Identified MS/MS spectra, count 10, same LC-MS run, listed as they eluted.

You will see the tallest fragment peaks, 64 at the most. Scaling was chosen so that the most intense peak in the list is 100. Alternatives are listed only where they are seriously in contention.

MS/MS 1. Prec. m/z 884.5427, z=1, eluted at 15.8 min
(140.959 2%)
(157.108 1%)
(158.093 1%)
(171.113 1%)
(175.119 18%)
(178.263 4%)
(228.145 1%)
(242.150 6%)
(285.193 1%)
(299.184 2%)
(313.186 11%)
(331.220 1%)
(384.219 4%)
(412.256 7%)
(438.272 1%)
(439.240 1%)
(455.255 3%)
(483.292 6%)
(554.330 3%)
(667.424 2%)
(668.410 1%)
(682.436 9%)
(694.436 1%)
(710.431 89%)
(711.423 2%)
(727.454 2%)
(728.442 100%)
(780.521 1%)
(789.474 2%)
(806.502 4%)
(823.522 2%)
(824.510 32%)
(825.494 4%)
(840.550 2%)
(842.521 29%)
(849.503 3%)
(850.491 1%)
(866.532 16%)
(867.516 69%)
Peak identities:
* 175.119 = y1
* 331.220 = y2
* 171.113 = b2
* 242.150 = b3
* 313.186 = b4
* 412.256 = b5
* 483.292 = b6
* 554.330 = b7
* 710.431 = b8
* 157.108 = y1-H2O
* 285.193 = a4
* 682.436 = a8
* 866.532 = p-H2O
* 867.516 = p-NH3
* 228.145 = internal-AR
* 299.184 = internal-AAR
Possible sequences:
  AVAAVAARR: 0.98
Modified residues: none
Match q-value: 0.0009
Organism: Homo sapiens
Precursor neutral mass: 883.535 Da

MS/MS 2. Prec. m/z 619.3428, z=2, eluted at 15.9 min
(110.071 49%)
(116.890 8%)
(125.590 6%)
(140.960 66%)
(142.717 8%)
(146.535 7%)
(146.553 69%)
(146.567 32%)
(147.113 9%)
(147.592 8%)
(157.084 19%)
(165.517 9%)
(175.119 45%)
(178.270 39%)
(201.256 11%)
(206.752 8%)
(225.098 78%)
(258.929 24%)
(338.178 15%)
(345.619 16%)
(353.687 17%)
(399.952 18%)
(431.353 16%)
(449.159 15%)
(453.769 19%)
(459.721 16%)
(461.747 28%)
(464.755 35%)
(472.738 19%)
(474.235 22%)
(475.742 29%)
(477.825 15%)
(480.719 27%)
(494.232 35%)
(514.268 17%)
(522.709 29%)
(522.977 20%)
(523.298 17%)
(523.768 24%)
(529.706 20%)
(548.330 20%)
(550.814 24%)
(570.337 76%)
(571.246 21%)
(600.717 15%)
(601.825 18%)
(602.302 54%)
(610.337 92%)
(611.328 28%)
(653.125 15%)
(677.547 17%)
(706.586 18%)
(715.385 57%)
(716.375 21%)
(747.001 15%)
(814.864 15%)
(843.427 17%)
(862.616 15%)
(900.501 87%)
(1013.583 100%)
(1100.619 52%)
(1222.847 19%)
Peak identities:
* 175.119 = y1
* 602.302 = y6
* 715.385 = y7
* 900.501 = y9
* 1013.583 = y10
* 1100.619 = y11
* 550.814 = y11²⁺
* 225.098 = b2
* 338.178 = b3
* 523.298 = b5
* 523.768 = b11-NH3²⁺
* 610.337 = p-H2O²⁺
* 110.071 = immonium H
Possible sequences:
  HSIGKIGGAQNR: 0.99
Modified residues: none
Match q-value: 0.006
Organism: Homo sapiens
Precursor neutral mass: 1236.671 Da

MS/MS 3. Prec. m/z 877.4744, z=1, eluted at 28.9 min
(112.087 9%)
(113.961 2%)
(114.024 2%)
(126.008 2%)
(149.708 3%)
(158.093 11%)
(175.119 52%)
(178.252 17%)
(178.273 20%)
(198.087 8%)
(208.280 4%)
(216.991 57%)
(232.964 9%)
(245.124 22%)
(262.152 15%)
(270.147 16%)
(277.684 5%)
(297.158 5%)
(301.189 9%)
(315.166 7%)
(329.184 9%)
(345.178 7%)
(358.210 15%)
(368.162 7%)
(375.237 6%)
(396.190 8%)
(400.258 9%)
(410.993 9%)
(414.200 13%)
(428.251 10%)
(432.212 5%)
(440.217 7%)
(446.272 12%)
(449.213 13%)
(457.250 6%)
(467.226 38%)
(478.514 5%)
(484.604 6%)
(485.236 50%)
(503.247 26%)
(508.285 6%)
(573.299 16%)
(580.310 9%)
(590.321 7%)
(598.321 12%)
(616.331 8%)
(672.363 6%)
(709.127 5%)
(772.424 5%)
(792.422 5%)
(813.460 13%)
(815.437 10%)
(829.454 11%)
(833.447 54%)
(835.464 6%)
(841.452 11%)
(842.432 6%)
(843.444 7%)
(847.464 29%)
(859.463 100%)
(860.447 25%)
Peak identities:
* 175.119 = y1
* 262.152 = y2
* 375.237 = y3
* 446.272 = y4
* 590.321 = y6
* 345.178 = b4
* 432.212 = b5
* 503.247 = b6
* 616.331 = b7
* 573.299 = y6-NH3
* 672.363 = y7-NH3
* 772.424 = y8-H2O
* 414.200 = b5-H2O
* 485.236 = b6-H2O
* 598.321 = b7-H2O
* 859.463 = p-H2O
* 860.447 = p-NH3
* 315.166 = internal-VGSA
* 329.184 = internal-GSAI
* 112.087 = immonium R-NH3
Possible sequences:
  STVGSAISR: 0.99
Modified residues: none
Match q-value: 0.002
Organism: Homo sapiens
Precursor neutral mass: 876.467 Da

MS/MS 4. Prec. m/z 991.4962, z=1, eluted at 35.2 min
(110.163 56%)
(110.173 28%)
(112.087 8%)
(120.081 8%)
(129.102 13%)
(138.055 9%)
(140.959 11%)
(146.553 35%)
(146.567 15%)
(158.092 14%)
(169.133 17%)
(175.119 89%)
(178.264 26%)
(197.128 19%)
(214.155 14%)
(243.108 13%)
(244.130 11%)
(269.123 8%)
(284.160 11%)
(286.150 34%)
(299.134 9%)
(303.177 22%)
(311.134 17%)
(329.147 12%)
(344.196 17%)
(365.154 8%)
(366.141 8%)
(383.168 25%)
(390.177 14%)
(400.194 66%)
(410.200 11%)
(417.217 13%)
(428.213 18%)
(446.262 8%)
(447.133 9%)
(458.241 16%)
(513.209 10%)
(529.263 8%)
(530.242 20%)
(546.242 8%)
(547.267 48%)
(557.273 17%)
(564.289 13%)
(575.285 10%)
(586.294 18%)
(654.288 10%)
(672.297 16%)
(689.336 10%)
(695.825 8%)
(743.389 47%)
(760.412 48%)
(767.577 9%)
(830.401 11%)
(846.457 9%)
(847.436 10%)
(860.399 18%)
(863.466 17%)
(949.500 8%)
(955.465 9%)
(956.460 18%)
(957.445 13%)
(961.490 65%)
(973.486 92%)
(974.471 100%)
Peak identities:
* 175.119 = y1
* 303.177 = y2
* 417.217 = y3
* 564.289 = y4
* 760.412 = y6
* 847.436 = y7
* 329.147 = b4
* 428.213 = b5
* 575.285 = b6
* 689.336 = b7
* 547.267 = y4-NH3
* 743.389 = y6-NH3
* 830.401 = y7-NH3
* 311.134 = b4-H2O
* 410.200 = b5-H2O
* 557.273 = b6-H2O
* 672.297 = b7-NH3
* 973.486 = p-H2O
* 974.471 = p-NH3
* 169.133 = internal-PV-CO
* 197.128 = internal-PV
* 243.108 = internal-NQ
* 284.160 = internal-SPV
* 344.196 = internal-PVF
* 390.177 = internal-FNQ
* 458.241 = internal-PVFN
* 112.087 = immonium R-NH3
* 120.081 = immonium F
Possible sequences:
  GSSPVFNQR: 0.99
Modified residues: none
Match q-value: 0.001
Organism: Homo sapiens
Precursor neutral mass: 990.489 Da

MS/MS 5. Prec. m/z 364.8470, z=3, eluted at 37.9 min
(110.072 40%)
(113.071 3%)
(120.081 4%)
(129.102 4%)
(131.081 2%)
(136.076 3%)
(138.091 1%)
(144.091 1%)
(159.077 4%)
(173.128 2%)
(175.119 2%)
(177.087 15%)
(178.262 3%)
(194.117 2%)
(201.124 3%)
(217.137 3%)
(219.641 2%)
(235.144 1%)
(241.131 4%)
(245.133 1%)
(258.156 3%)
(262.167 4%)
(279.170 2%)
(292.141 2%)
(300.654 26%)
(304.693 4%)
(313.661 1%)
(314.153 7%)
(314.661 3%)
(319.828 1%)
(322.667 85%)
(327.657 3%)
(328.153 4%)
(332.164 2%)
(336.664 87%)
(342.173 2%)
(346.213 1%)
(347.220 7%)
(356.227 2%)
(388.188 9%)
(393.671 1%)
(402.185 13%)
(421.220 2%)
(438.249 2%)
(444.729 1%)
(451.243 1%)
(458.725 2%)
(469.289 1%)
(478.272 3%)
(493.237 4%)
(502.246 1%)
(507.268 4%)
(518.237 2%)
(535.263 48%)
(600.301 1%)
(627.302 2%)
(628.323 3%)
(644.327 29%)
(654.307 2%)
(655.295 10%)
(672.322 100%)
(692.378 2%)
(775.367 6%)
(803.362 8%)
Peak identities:
* 177.087 = y2
* 258.156 = b2
* 421.220 = b3
* 535.263 = b4
* 672.322 = b5
* 336.664 = b5²⁺
* 803.362 = b6
* 402.185 = b6²⁺
* 458.725 = b7²⁺
* 502.246 = b8²⁺
* 159.077 = y2-H2O
* 241.131 = b2-NH3
* 518.237 = b4-NH3
* 654.307 = b5-H2O
* 655.295 = b5-NH3
* 327.657 = b5-H2O²⁺
* 328.153 = b5-NH3²⁺
* 393.671 = b6-NH3²⁺
* 493.237 = b8-H2O²⁺
* 507.268 = a4
* 644.327 = a5
* 775.367 = a6
* 173.128 = internal-LS-CO
* 201.124 = internal-LS
* 217.137 = internal-ML-CO
* 245.133 = internal-ML
* 314.153 = internal-MLS-H2O
* 332.164 = internal-MLS
* 110.072 = immonium H
* 136.076 = immonium Y
Possible sequences:
  TRYNHMLSA: 0.99
Modified residues: none
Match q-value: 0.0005
Organism: Homo sapiens
Precursor neutral mass: 1091.519 Da

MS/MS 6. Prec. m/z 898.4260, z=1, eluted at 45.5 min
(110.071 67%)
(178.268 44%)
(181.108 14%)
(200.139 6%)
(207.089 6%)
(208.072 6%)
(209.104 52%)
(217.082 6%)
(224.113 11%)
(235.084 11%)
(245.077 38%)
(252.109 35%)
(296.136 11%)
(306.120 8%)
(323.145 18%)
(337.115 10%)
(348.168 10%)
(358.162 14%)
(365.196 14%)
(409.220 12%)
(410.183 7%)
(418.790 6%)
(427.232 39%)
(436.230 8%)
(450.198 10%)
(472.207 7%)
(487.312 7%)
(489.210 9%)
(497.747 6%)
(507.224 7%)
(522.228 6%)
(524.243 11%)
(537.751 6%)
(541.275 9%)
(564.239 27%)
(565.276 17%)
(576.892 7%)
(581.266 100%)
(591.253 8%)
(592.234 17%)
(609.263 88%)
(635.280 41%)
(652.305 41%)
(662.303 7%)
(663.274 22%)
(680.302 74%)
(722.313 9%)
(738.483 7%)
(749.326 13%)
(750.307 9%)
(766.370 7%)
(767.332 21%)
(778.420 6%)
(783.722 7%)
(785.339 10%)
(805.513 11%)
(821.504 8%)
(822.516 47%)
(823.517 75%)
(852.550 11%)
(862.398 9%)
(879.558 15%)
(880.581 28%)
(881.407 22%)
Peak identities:
* 427.232 = y4
* 541.275 = y5
* 245.077 = b2
* 358.162 = b3
* 472.207 = b4
* 609.263 = b5
* 680.302 = b6
* 767.332 = b7
* 409.220 = y4-H2O
* 524.243 = y5-NH3
* 766.370 = y7-NH3
* 591.253 = b5-H2O
* 592.234 = b5-NH3
* 663.274 = b6-NH3
* 749.326 = b7-H2O
* 750.307 = b7-NH3
* 217.082 = a2
* 581.266 = a5
* 652.305 = a6
* 881.407 = p-NH3
* 296.136 = internal-HAS
* 323.145 = internal-NHA
* 365.196 = internal-LNH
* 436.230 = internal-LNHA
* 110.071 = immonium H
Possible sequences:
  DELNHASL: 0.95
Modified residues: none
Precursor neutral mass: 897.419 Da

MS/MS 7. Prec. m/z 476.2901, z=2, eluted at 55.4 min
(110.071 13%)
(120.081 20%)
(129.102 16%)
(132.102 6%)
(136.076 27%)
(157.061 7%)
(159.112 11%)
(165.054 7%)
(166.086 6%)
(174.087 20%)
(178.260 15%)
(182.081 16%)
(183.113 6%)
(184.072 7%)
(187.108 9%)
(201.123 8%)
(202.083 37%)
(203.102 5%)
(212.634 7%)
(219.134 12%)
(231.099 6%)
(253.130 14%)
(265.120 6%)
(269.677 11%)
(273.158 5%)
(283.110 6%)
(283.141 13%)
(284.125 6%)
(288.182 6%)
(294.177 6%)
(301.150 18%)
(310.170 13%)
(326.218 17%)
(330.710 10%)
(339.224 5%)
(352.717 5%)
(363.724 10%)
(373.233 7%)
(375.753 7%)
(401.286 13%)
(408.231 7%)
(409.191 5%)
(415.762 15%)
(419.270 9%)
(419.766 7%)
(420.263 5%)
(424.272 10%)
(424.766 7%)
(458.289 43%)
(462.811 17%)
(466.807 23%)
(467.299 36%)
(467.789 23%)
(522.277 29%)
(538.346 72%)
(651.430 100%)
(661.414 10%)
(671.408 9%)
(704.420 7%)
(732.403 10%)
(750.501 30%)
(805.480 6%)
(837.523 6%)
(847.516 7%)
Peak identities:
* 132.102 = y1
* 401.286 = y3
* 538.346 = y4
* 269.677 = y4²⁺
* 651.430 = y5
* 326.218 = y5²⁺
* 750.501 = y6
* 375.753 = y6²⁺
* 837.523 = y7
* 419.270 = y7²⁺
* 202.083 = b2
* 301.150 = b3
* 184.072 = b2-H2O
* 283.141 = b3-H2O
* 284.125 = b3-NH3
* 174.087 = a2
* 273.158 = a3
* 159.112 = internal-SV-CO
* 187.108 = internal-SV
* 110.071 = immonium H
Possible sequences:
  NSVLHRLI: 0.99
Modified residues: none
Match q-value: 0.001
Organism: Homo sapiens
Precursor neutral mass: 950.566 Da

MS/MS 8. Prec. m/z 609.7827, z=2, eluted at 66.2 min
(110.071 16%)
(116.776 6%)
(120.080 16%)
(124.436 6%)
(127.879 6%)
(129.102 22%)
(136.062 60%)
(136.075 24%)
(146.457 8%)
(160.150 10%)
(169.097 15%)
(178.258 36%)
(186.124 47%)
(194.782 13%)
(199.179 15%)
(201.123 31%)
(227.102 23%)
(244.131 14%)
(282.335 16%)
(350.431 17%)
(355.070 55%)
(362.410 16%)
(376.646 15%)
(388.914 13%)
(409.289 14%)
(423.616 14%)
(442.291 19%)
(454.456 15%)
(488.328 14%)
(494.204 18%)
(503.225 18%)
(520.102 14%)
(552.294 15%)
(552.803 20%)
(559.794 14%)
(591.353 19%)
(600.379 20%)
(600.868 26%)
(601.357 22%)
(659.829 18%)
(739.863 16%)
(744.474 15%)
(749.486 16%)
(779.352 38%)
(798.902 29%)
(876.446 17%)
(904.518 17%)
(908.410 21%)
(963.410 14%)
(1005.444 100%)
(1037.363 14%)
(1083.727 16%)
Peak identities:
* 494.204 = y4
* 779.352 = y6
* 908.410 = y7
* 1005.444 = y8
* 503.225 = y8²⁺
* 186.124 = a2
Possible sequences:
  NVPEWVCESR: 0.90
Modified residues: none
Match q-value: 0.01
Organism: Homo sapiens
Precursor neutral mass: 1217.551 Da

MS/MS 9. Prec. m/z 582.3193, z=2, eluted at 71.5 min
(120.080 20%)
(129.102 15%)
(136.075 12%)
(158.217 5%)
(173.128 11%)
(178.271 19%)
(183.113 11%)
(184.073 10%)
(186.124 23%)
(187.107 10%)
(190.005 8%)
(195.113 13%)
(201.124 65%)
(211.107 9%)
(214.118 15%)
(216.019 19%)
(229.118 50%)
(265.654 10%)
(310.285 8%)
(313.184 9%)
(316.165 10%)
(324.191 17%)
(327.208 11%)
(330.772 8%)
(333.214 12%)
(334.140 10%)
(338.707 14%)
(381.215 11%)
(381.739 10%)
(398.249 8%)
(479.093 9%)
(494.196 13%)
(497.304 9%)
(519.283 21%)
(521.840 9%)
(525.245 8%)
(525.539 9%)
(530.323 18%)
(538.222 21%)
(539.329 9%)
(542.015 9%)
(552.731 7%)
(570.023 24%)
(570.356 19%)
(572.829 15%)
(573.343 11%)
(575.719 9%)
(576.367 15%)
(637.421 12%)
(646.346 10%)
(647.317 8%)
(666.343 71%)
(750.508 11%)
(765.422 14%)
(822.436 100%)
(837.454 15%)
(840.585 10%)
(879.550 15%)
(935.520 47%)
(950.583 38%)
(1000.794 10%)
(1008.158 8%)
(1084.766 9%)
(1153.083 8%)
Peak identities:
* 333.214 = y3
* 519.283 = y5
* 666.343 = y6
* 765.422 = y7
* 822.436 = y8
* 935.520 = y9
* 229.118 = b2
* 129.102 = y1-H2O
* 211.107 = b2-H2O
* 324.191 = b3-H2O
* 381.215 = b4-H2O
* 201.124 = a2
* 187.107 = internal-SV
* 334.140 = internal-FGE
* 120.080 = immonium F
Possible sequences:
  EVIGVFGESVK: 0.99
Modified residues: none
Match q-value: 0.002
Organism: Homo sapiens
Precursor neutral mass: 1162.624 Da

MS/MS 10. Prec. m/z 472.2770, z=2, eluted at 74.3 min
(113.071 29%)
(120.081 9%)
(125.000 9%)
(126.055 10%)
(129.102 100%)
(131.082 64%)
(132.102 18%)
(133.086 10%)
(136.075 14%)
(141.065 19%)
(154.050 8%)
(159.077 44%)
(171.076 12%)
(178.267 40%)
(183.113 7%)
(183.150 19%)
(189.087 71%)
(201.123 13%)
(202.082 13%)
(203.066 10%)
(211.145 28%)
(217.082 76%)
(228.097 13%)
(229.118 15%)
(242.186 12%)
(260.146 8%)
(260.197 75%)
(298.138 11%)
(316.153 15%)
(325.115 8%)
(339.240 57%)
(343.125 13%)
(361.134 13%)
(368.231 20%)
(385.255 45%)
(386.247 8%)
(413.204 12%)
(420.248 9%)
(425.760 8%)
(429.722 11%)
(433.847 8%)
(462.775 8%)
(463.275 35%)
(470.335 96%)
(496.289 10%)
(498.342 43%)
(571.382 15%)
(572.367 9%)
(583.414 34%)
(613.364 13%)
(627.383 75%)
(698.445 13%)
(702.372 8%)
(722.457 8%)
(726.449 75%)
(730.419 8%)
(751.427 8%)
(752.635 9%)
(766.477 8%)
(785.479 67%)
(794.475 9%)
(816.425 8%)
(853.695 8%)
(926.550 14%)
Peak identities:
* 132.102 = y1
* 260.197 = y2
* 470.335 = y4
* 583.414 = y5
* 698.445 = y6
* 785.479 = y7
* 159.077 = b2
* 361.134 = b4
* 242.186 = y2-H2O
* 141.065 = b2-H2O
* 228.097 = b3-H2O
* 343.125 = b4-H2O
* 131.082 = a2
* 463.275 = p-H2O²⁺
* 298.138 = internal-SDL-H2O
* 316.153 = internal-SDL
* 339.240 = internal-PLK
* 413.204 = internal-SDLP
Possible sequences:
  GTSDLPLKL: 0.99
Modified residues: none
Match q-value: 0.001
Organism: Homo sapiens
Precursor neutral mass: 942.539 Da

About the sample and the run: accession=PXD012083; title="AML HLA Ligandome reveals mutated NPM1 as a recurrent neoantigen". Taxonomy: Homo sapiens. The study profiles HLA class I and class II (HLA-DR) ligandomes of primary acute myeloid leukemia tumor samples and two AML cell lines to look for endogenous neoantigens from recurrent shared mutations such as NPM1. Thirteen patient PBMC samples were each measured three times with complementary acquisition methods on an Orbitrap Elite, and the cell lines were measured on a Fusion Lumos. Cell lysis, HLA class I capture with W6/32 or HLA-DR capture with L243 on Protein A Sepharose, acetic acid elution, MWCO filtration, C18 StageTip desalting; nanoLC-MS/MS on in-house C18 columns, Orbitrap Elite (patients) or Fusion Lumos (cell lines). Sample details: clinical group: acute myeloid leukemia; extract: HLA-bound peptides (immunoprecipitation). Prep note: protease digestion skipped. Precursors were fragmented using HCD.